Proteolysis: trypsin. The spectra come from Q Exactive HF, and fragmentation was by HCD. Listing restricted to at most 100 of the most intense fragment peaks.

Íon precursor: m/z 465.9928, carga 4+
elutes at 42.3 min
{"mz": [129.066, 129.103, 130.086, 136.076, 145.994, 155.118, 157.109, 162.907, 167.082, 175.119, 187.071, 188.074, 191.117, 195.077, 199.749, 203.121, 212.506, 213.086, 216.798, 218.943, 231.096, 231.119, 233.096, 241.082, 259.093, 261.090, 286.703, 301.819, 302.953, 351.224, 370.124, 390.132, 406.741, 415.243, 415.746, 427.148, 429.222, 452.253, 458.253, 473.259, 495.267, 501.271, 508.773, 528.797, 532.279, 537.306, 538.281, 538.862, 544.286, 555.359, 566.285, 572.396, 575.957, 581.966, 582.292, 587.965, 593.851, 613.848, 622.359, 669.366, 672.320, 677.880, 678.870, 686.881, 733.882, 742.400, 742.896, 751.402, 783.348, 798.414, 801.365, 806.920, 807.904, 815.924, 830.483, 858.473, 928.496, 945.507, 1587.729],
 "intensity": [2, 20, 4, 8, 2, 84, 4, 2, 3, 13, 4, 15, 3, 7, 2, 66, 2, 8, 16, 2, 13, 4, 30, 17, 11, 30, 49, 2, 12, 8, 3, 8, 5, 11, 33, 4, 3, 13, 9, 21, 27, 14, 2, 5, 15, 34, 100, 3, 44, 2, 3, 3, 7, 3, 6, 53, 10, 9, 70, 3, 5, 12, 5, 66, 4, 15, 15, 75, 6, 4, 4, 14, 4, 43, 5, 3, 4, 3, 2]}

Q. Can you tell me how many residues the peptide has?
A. Peptide length = 15 residues.

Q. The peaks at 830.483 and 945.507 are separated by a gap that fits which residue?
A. Measured gap 115.024 versus residue mass 115.027: a match to aspartate (D).

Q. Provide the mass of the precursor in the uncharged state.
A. Result 1859.942 Da; calc: (m/z − 1.00728) × 4.

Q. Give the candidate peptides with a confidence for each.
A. VMEEEGLKDEEKRLR, almost certain, 99%

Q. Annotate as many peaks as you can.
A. 157.11 y1-H2O, 175.12 y1, 187.07 EG internal, 203.12 a2, 231.10 EE-CO internal, 231.12 b2, 233.10 ME-CO internal, 241.08 EE-H2O internal, 259.09 EE internal, 261.09 ME internal, 286.70 y4++, 351.22 y5++, 390.13 MEE internal, 406.74 y6-H2O++, 415.24 y10+++, 415.75 y6++, 458.25 y11+++, 473.26 y7++, 501.27 y12+++, 528.80 y8-NH3++, 537.31 y8++, 544.29 y13+++, 572.40 y4, 587.97 y14+++, 593.85 y9++, 613.85 y10-NH3++, 622.36 y10++, 677.88 y11-H2O++, 686.88 y11++, 742.40 y12-H2O++, 742.90 y12-NH3++, 751.40 y12++, 806.92 y13-H2O++, 815.92 y13++, 830.48 y6, 945.51 y7

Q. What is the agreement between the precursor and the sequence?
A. theoretical_mz=465.9926; error=+0.5 ppm.

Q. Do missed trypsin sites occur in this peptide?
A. Missed sites: 3, after K8, K12 and R13.

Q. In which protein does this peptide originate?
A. Serine/threonine-protein kinase 38 (STK38, Q15208), residues 51 to 65.